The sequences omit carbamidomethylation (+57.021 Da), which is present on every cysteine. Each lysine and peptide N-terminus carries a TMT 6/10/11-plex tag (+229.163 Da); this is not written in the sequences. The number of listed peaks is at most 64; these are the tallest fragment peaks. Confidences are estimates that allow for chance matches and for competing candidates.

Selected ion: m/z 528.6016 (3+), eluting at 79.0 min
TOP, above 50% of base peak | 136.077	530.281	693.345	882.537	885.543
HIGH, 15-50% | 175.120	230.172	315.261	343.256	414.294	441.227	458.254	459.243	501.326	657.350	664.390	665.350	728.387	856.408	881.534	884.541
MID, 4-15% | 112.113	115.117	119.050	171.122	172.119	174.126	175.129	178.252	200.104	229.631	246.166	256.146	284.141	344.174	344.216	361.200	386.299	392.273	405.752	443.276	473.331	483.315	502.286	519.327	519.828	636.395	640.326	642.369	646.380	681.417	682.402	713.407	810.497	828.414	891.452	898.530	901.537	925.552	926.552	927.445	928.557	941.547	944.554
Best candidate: NDAYYAQAPWR
Confidence in the match: near certain, 99%
Runners-up: nothing close
Calculated mass: 1582.7731 Da | Mass error: +6.2 ppm | Explained intensity: 45% | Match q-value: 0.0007 | Protein: Oxidoreductase domain protein (Dhaf_4503, B8FWK6) | Organism: Desulfitobacterium hafniense | Observed mass: 1582.783 Da | Residues the ladder does not order: Q7-A8
Fragment assignments:
136.077: imm(Y)
693.345: b4+
530.281: b3+
459.243: b2+
230.172: intact tag
728.387: y6+
458.254: y3+
657.350: y5+
665.350: a4+
856.408: b5+
441.227: b2-H2O+
175.120: y1+
891.452: y7+
828.414: a5+
502.286: a3+
344.174: y2-NH3+
640.326: y5-NH3+
344.216: b1+
229.631: y3++
927.445: b6+
361.200: y2+

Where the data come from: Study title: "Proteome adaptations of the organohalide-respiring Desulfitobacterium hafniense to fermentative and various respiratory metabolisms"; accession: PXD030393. Sample: Desulfitobacterium hafniense DCB-2. Sample details: strain: DCB-2; material: cells; extract: OFF-Gel peptide fraction; fraction: 08. Proteolysis: trypsin. Acquired on Orbitrap Fusion Lumos with HCD.